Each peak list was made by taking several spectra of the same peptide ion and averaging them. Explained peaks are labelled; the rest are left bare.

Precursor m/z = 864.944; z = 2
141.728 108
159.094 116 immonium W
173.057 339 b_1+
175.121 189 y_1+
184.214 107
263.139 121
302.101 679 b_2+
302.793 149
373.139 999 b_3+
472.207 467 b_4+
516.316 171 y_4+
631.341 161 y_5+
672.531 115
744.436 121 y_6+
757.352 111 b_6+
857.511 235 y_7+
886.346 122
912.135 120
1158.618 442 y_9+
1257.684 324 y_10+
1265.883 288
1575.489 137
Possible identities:
1. [+43.0058]-EEAVVWDILDEVIR, firm, 99%
Mods: carbamylation on the N-terminus
Chemical formula: C77H121N19O26
Explained intensity: 77%
Cleavages seen: 11 of 13
Source protein: DNA-directed RNA polymerase subunit beta' (rpoC, P0A8T7)
Residues the ladder does not order: E11-I13

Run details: Sample: Escherichia coli. Tandem mass spectra were obtained by HCD.